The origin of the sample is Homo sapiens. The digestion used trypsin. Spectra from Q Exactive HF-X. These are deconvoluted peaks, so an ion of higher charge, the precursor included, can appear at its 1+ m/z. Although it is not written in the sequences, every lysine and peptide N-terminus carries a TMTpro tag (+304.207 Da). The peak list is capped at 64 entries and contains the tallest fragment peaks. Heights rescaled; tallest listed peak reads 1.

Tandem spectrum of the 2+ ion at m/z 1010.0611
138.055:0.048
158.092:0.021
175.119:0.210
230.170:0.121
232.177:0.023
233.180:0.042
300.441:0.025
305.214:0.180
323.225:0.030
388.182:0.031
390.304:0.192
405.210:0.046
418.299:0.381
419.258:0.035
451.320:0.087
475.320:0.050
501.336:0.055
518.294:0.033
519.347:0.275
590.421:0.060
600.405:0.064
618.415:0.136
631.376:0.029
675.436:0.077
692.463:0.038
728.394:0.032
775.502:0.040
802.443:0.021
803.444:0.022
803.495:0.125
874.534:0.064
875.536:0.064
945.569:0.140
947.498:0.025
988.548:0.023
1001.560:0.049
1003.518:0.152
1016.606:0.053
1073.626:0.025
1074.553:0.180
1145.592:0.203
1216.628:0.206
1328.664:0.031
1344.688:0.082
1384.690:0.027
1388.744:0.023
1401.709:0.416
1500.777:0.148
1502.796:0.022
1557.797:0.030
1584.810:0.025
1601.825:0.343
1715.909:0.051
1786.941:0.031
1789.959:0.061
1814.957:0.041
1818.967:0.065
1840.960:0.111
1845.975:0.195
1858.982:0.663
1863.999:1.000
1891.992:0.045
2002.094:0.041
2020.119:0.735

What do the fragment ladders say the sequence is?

The uncharged mass of the precursor at m/z 1010.0611 (2+) is 2018.108 Da.

Here is the y series, read from the C-terminus and starting from water plus a proton (19.018):
y1 175.119: +156.101 = R
y3 405.210: +230.091 = a gap that may be E + T, or M + V (this step gives no order)
y4 518.294: +113.084 = L/I
y5 631.376: +113.082 = L/I
y7 802.443: +171.067 = a gap that may be G + N (this step gives no order)
y ion 1003.518: +201.075 = a gap that may be N + S (this step gives no order)
y ion 1074.553: +71.035 = A
y ion 1145.592: +71.039 = A
y ion 1216.628: +71.036 = A
y ion 1344.688: +128.060 = Q
y ion 1401.709: +57.021 = G
y ion 1500.777: +99.068 = V
y ion 1601.825: +101.048 = T
From the end of the y ladder to the whole peptide (MH+): 417.29 = L/I with the terminal +304.21

b fragments, read from the N-terminus, starting with one proton (1.007):
b1 418.299: +417.292 = L/I with the terminal +304.21
b2 519.347: +101.048 = T
b3 618.415: +99.068 = V
b4 675.436: +57.021 = G
b5 803.495: +128.059 = Q
b6 874.534: +71.039 = A
b7 945.569: +71.035 = A
b8 1016.606: +71.037 = A
b9 1073.626: +57.020 = G
b ion 1388.744: +315.118 = a gap that may be E + W (this step gives no order)

Given the precursor mass, the b ion at 1073.626 and the y ion at 802.443 break bonds that are 144.05 apart: a gap that may be G + S (this step gives no order)

From these steps alone: LTVGQAAAG[gap 144.05][gap 171.067]LL[gap 230.091]R. L is written for L/I.

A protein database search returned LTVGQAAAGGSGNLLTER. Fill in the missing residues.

GS accounts for the 144.05 gap (calc. 144.053).
GN accounts for the 171.067 gap (calc. 171.064).
TE accounts for the 230.091 gap (calc. 230.090).
Peptide mass: 2018.108 Da (calculated).

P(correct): 0.99
Fragment matches: y1-NH3 = 158.092 | y1 = 175.119 | intact tag = 305.214 | y3-NH3 = 388.182 | a1 = 390.304 | y3 = 405.210 | b1 = 418.299 | b2-H2O = 501.336 | y4 = 518.294 | b2 = 519.347 | a3 = 590.421 | b3-H2O = 600.405 | b3 = 618.415 | y5 = 631.376 | b4 = 675.436 | y6-NH3 = 728.394 | a5 = 775.502 | y7 = 802.443 | b5 = 803.495 | b6 = 874.534 | b6 iso1 = 875.536 | b7 = 945.569 | y10 = 1003.518 | b8 = 1016.606 | b9 = 1073.626 | y11 = 1074.553 | y12 = 1145.592 | y13 = 1216.628 | y14 = 1344.688 | y15-NH3 = 1384.690 | b13 = 1388.744 | y15 = 1401.709 | y16 = 1500.777 | y17-NH3 = 1584.810 | y17 = 1601.825